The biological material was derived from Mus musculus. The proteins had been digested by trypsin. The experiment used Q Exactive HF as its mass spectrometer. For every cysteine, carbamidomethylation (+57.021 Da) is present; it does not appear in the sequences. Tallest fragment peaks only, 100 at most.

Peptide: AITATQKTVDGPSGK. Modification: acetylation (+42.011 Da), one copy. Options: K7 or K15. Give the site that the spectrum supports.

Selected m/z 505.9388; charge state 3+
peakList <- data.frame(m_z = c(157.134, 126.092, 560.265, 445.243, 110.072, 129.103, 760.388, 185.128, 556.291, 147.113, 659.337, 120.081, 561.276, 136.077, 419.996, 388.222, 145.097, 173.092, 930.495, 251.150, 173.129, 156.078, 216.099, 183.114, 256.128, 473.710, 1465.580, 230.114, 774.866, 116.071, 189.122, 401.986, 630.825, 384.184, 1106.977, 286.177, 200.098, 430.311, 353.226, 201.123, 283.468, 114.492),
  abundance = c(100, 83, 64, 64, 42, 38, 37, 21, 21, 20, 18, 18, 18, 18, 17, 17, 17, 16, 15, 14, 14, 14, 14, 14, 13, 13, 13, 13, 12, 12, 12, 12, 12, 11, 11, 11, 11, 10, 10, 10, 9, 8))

K7 fits y5 at 445.243, y6 at 560.265 and y8 at 760.388; the alternative, K15, fails to. K7 is the modified position, so the peptide reads AITATQK(+42.01)TVDGPSGK.

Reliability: confident, 99%
Labelled peaks: 147.113 is y1 | 388.222 is y4 | 445.243 is y5 | 560.265 is y6 | 659.337 is y7 | 760.388 is y8 | 930.495 is y9 | 185.128 is b2 | 286.177 is b3 | 129.103 is y1-H2O | 556.291 is b11-NH3^2 | 157.134 is a2 | 145.097 is TA-CO internal | 173.092 is TA internal | 173.129 is TV-CO internal | 183.114 is TV-H2O internal | 201.123 is TV internal | 230.114 is TQ internal | 126.092 is immonium K(ac)-NH3